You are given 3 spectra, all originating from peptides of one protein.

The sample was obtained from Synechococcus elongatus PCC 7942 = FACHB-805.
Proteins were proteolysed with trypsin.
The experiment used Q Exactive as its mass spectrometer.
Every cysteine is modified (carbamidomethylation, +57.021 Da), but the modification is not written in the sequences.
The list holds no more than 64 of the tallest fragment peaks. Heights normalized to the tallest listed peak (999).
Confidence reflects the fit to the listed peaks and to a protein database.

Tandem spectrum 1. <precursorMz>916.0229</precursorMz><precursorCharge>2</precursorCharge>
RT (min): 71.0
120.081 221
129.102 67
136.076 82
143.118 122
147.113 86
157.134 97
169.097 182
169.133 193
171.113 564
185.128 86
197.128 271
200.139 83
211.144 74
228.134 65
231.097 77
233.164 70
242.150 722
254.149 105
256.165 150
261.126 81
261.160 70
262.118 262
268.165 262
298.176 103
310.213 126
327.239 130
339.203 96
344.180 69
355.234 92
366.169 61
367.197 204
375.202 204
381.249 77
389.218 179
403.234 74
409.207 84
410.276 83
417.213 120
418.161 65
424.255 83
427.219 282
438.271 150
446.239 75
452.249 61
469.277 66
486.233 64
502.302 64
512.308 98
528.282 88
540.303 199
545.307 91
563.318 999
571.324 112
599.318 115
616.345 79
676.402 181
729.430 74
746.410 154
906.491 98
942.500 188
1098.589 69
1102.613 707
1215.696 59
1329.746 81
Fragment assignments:
mz,ion
563.318,y5
242.150,b3
1102.613,y10
171.113,b2
427.219,int(PVTE)
197.128,int(PV)
262.118,int(FN)
120.081,immonium F
367.197,y3
375.202,int(LFN)
540.303,int(PVTEL)
169.133,int(PV-CO)
676.402,y6
256.165,int(AAL)
327.239,a4
310.213,int(IPV)
143.118,a2
417.213,int(PVGY)
599.318,b6-NH3
254.149,int(PVG)
298.176,int(PVT)
906.491,y8
157.134,int(AL-CO)
355.234,b4
185.128,int(AL)
147.113,y1
200.139,int(NI-CO)
424.255,int(NIPV)
136.076,immonium Y
1329.746,y12
616.345,b6
231.097,int(TE)
446.239,int(ALFN)
403.234,int(AALF)
211.144,int(IP)
729.430,b7
261.160,int(LF)
233.164,int(LF-CO)
344.180,int(TEL)
129.102,y1-H2O
228.134,int(NI)
502.302,b5
1215.696,y11
Proposed sequence: VAALFNIPVTELPVGYK (confident)

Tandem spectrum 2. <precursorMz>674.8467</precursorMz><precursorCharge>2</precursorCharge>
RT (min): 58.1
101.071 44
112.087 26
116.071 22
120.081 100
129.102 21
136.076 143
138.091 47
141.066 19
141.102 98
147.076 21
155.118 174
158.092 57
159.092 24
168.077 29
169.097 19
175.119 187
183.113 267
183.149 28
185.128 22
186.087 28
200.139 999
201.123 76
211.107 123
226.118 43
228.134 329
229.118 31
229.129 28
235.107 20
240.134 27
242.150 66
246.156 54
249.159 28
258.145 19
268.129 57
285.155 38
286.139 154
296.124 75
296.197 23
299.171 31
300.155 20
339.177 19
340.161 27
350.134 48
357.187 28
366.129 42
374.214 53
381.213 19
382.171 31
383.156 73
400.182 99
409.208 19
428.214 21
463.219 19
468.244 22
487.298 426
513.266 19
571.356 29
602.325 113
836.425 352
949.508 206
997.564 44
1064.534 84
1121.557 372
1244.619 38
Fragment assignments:
mz,ion
200.139,a2
487.298,y4
1121.557,y10
836.425,y7
228.134,b2
949.508,y8
175.119,y1
286.139,int(LGD)
136.076,immonium Y
211.107,b2-NH3
602.325,y5
400.182,b4
1064.534,y9
201.123,int(DL-CO)
383.156,b4-NH3
242.150,int(LQ)
158.092,y1-NH3
268.129,b3-NH3
246.156,y2
374.214,y3
350.134,int(YAD)
101.071,immonium Q
285.155,b3
229.118,int(DL)
382.171,b4-H2O
229.129,y2-NH3
357.187,y3-NH3
112.087,immonium R-NH3
428.214,int(ADLQ)
300.155,int(ADL)
235.107,int(YA)
463.219,int(DLYA)
513.266,b5
Proposed sequence: NLGDLYADLQAR (confident)

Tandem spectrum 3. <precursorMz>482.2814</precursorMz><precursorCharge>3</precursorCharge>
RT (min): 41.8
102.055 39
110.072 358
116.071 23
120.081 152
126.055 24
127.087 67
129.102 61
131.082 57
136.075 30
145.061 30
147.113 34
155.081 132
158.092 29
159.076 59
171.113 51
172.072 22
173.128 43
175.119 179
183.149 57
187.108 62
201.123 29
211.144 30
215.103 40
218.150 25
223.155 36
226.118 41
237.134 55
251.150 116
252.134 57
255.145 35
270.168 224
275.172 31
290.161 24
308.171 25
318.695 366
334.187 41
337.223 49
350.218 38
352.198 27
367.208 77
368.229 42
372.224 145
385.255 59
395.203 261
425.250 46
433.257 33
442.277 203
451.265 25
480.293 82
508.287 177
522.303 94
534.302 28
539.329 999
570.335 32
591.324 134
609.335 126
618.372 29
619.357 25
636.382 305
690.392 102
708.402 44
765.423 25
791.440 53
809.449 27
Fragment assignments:
mz,ion
539.329,y5
318.695,y6²⁺
110.072,immonium H
636.382,y6
395.203,b4
270.168,y5²⁺
442.277,y4
175.119,y1
508.287,b5
591.324,b6-H2O
155.081,int(PG)
609.335,b6
251.150,int(HL)
690.392,b7-H2O
522.303,y5-NH3
480.293,a5
367.208,a4
127.087,int(PG-CO)
159.076,b2
385.255,y3
131.082,a2
183.149,int(PI-CO)
252.134,int(PPG)
237.134,int(VH)
791.440,b8-H2O
171.113,int(AV)
425.250,y4-NH3
708.402,b7
173.128,int(TV-CO)
368.229,y3-NH3
334.187,int(HLT-H2O)
350.218,int(VHL)
223.155,int(HL-CO)
211.144,int(PI)
201.123,int(TV)
158.092,y1-NH3
809.449,b8
352.198,int(HLT)
308.171,int(AVH)
619.357,y6-NH3
451.265,int(VHLT)
Proposed sequence: SAVHLTVTPPGPIR (confident)

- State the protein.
  Phosphoglucomutase (Synpcc7942_1268, Q31NS1).

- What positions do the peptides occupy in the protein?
  SAVHLTVTPPGPIR (2-15), VAALFNIPVTELPVGYK (312-328), NLGDLYADLQAR (377-388).

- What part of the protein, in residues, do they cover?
  43 out of 484 residues (9%).